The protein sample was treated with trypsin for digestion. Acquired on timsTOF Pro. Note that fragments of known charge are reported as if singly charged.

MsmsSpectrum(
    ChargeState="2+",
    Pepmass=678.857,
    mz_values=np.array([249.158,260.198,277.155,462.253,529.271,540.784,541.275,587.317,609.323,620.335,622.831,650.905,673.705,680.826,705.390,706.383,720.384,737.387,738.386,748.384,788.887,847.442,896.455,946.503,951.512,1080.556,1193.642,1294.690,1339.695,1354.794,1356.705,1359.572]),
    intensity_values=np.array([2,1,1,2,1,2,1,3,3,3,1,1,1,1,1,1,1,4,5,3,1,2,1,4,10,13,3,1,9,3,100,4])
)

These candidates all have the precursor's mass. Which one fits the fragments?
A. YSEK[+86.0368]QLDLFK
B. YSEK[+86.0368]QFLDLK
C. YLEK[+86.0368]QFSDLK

It's C: YLEK[+86.0368]QFSDLK. Count of matched b and y ions: 1 for A, 2 for B and 11 for C.

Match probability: 0.90
Peaks accounted for: a2 249.158, y2 260.198, b2 277.155, y4 462.253, y8²⁺ 540.784, y5 609.323, b4 620.335, y6 737.387, b5 748.384, y7 951.512, y8 1080.556, y9 1193.642, parent 1356.705